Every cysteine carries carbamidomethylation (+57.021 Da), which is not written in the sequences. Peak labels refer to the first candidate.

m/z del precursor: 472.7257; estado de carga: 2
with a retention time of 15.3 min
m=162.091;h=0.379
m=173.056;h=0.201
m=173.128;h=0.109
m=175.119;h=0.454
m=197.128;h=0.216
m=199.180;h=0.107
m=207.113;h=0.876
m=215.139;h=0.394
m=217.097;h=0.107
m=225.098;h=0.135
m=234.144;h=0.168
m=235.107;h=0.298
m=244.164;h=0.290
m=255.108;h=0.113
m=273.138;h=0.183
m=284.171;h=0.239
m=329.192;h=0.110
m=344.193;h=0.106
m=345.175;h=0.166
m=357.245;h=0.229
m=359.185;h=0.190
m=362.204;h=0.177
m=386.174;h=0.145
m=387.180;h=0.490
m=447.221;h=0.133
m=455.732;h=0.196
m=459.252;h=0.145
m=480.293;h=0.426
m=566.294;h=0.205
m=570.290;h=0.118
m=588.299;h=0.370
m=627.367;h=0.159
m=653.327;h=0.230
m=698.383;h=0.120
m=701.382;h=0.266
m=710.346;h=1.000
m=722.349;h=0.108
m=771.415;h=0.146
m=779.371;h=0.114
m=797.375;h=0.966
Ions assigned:
  710.346 y7
  797.375 y8
  207.113 a2
  235.107 b2
  653.327 y6
  566.294 y5
  362.204 y3
  234.144 y2
  345.175 y3-NH3
  779.371 y8-H2O
  217.097 b2-H2O
  344.193 y3-H2O
Top candidate: FSGSGFQSK (0.99)
Precursor error: -3.3 ppm; Matched intensity: 42%; Bond coverage: 6 of 8; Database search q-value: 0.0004; From protein: Xyloglucan endotransglucosylase/hydrolase (LOC107786116, A0A1S3ZFH3); Observed mass: 943.437 Da; Residues the ladder does not order: G5-F6, S8-K9

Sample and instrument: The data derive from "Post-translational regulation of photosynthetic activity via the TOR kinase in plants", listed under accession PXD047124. The sample was sourced from Nicotiana benthamiana. Conditions of this sample: material: leaf; treatment: AZD-8055 (TOR inhibitor); dose: 10 µM. Digestion of the proteins employed trypsin. MS/MS on Q Exactive, fragmentation by HCD.